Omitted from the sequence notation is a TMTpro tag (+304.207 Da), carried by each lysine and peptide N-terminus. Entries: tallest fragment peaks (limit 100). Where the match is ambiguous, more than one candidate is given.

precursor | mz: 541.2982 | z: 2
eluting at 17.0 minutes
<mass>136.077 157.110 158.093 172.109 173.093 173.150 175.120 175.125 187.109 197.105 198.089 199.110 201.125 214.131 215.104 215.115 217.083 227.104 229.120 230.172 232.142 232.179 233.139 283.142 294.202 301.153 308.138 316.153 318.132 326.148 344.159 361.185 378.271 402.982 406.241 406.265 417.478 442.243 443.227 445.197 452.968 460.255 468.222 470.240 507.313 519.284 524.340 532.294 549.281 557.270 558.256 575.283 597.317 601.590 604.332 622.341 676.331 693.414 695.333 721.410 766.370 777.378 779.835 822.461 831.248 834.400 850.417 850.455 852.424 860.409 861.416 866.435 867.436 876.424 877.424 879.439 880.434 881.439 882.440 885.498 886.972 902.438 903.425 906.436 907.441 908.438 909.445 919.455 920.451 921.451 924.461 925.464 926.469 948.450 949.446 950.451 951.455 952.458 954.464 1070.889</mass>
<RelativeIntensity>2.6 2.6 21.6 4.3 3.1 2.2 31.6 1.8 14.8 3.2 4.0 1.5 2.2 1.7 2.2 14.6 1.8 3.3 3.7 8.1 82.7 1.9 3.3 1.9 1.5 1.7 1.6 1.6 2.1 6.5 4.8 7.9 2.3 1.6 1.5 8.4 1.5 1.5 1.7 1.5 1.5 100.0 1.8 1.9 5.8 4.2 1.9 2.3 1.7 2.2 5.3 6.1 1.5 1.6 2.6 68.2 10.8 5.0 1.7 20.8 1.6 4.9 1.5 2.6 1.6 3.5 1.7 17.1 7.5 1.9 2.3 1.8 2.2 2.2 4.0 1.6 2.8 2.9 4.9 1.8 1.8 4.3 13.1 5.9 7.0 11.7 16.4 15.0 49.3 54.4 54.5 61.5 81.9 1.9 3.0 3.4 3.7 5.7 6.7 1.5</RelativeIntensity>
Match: TTDVEGR
Confidence in the match: 99%
Modifications: only the fixed ones; Formula: C38[13C]7H77N11[15N]2O17; Theoretical neutral mass: 1080.5736 Da; Precursor mass error: +7.6 ppm; Matched intensity: 46%; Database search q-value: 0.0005; Protein match: General vesicular transport factor p115 (Uso1, Q9Z1Z0); Position in protein: 843-849; Species: Mus musculus; Order not shown by the fragments: none
Annotated peaks: y1 175.12, y2 232.14, y3 361.19, y4 460.26, y5 575.28, y6 676.33, b1 406.27, b2 507.31, b3 622.34, b4 721.41, b5 850.46, y1-H2O 157.11, y1-NH3 158.09, y2-H2O 214.13, y2-NH3 215.12, y3-NH3 344.16, y4-H2O 442.24, y4-NH3 443.23, y5-H2O 557.27, y5-NH3 558.26, b3-H2O 604.33, a1 378.27, a4 693.41, a5 822.46, p-H2O 2+ 532.29, internal DV-CO 187.11, internal VE-CO 201.13, internal DV 215.10, internal TD 217.08, internal VE 229.12, internal TDV 316.15, internal TDVE 445.20

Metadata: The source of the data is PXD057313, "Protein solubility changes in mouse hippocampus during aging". The sample material stems from Mus musculus. Sample conditions: run type: fraction series; material: hippocampus; fraction: 15. Digestion protease: trypsin. Instrument: Orbitrap Exploris 480, HCD.